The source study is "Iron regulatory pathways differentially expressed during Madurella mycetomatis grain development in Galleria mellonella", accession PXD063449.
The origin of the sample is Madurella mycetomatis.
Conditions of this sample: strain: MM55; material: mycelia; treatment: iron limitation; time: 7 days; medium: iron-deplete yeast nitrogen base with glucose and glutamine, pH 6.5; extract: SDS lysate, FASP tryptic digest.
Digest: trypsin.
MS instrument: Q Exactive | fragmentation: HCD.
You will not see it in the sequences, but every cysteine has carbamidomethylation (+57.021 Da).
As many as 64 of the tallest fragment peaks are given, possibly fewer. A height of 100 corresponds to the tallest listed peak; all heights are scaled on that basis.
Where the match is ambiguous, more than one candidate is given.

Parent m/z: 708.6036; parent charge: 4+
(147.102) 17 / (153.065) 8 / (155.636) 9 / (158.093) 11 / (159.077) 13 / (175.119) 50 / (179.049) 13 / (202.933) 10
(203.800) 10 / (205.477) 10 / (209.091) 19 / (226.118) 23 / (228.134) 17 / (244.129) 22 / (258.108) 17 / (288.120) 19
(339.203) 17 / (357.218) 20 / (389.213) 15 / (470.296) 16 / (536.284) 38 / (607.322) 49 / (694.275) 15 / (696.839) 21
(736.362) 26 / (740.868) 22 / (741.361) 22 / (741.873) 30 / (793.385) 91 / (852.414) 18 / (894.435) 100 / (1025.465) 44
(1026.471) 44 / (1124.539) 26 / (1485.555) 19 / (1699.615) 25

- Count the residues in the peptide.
  26 residues.

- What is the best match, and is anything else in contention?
  DKLLGVDSHDIDTAINVMTGEAFVDR, 99%

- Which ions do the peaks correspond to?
    175.119 y1
  389.213 y3
  536.284 y4
  607.322 y5
  736.362 y6
  793.385 y7
  894.435 y8
  1025.465 y9
  1124.539 y10
  244.129 b2
  357.218 b3
  470.296 b4
  740.868 b14^2
  158.093 y1-NH3
  226.118 b2-H2O
  339.203 b3-H2O
  696.839 b13-NH3^2
  159.077 internal-TG
  228.134 internal-IN
  258.108 internal-GEA
  288.120 internal-DTA
  1026.471 y9+i